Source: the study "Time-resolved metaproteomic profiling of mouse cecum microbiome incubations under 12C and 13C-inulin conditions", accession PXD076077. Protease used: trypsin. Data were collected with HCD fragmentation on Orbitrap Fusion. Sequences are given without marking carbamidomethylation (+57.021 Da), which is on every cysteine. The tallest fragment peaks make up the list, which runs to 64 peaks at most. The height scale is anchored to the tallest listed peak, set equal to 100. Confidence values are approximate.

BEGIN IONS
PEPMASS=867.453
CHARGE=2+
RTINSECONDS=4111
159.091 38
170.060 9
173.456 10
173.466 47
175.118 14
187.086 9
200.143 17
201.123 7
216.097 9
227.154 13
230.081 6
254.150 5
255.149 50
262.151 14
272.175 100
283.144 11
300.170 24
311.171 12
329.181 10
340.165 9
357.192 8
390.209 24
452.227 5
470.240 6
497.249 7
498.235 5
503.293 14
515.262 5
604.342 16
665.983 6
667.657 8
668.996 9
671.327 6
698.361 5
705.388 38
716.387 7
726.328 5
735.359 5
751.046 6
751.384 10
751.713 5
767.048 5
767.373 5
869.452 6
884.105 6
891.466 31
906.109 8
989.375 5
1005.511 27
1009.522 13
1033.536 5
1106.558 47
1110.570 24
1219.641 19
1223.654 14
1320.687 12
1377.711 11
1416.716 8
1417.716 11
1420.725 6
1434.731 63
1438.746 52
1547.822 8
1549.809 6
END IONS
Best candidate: WLGGTLTNWTTIQSR [0.99]
Modified residues: none
Chemical formula: C78H120N22O23
Calculated mass: 1732.8897 Da
Intensity explained: 57%
Backbone bonds with an ion: 14 of 14
Order not fixed by the main ion series: none
Explained peaks:
ion	m/z
immonium W	159.091
y1	175.118
internal-TN	216.097
y2	262.151
a2	272.175
b2	300.170
internal-LTN-18	311.171
internal-LTN	329.181
b3	357.192
y3	390.209
b5-18	497.249
y4	503.293
b5	515.262
y5	604.342
y6	705.388
y7	891.466
y8	1005.511
y9	1106.558
y10	1219.641
y11	1320.687
y12	1377.711
y13-18	1416.716
y13-17	1417.716
y13	1434.731
y14	1547.822